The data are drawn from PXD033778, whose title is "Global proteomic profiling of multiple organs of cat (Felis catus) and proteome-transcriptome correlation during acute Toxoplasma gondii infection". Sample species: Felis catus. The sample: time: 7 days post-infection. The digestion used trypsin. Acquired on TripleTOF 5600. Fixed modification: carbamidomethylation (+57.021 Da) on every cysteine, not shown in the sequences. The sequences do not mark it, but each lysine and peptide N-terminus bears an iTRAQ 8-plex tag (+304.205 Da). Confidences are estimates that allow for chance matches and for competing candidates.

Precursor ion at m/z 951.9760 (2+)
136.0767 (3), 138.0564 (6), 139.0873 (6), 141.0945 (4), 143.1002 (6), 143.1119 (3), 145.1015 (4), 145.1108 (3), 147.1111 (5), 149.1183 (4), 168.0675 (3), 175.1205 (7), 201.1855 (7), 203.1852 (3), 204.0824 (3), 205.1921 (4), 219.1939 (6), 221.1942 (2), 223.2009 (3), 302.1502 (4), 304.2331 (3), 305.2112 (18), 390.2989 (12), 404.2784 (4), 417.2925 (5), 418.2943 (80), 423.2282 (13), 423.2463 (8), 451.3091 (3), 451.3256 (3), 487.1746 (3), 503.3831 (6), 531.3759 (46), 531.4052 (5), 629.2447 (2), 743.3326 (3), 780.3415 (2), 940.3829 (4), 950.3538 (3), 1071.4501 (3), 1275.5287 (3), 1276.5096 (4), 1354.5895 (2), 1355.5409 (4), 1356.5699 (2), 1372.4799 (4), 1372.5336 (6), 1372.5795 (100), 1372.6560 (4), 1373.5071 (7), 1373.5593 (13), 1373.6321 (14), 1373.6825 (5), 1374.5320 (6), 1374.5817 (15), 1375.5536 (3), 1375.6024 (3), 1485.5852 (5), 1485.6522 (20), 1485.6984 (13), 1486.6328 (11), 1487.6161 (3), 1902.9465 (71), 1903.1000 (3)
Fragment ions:
y1 +R	175.1205
y3 +FT	423.2282
y8	940.3829
y9 +M	1071.4501
y11 +GF	1275.5287
y12 +P	1372.5795
y13 +I	1485.6522
y13²⁺	743.3326
b1 +I	418.2943
b2 +I	531.3759
y12-H2O	1354.5895
y12-NH3	1355.5409
a1	390.2989
a2	503.3831
precursor	1902.9465
int PGF	302.1502
intact tag	305.2112
Best hit: IIPGFMCQGGDFTR
Assignment confidence: 99%
Chemical formula: C77[13C]7H131N22[15N]O23S2
Calculated mass: 1901.9435 Da
Cleavages seen: 7 of 13
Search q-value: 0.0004